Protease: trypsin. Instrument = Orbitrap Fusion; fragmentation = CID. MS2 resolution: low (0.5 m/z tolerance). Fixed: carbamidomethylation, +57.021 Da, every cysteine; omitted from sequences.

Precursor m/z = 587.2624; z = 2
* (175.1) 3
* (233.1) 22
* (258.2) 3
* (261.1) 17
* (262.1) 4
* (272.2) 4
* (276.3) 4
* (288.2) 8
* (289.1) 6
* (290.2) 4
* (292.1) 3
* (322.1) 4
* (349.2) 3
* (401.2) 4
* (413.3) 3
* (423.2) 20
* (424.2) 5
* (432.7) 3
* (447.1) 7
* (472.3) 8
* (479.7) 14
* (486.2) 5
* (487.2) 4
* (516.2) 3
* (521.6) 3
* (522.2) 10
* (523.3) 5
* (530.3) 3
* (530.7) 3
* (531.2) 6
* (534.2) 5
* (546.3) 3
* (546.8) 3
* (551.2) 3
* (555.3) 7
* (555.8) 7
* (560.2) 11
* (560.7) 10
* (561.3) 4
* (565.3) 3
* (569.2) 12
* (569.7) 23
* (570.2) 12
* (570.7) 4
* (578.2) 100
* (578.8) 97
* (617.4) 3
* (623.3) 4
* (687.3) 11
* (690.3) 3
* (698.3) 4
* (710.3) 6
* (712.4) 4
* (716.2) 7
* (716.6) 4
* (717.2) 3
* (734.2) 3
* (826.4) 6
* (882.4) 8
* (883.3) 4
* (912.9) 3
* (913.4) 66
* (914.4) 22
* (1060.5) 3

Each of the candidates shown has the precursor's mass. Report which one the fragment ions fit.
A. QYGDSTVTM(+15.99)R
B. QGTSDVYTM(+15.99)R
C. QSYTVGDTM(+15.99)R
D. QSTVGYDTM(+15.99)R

A fits best. Matched ions (b and y): 12 for A, 5 for B, 6 for C and 5 for D.

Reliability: very strong, 99%
Fragment matches:
mz,ion
175.1,y1+
322.1,y2+
423.2,y3+
522.2,y4+
623.3,y5+
710.3,y6+
882.4,y8+
292.1,b2+
349.2,b3+
551.2,b5+
447.1,b4-NH3+
534.2,b5-NH3+
734.2,b7-NH3+
578.2,precursor-H2O++
424.2,y3+ iso1
883.3,y8+ iso1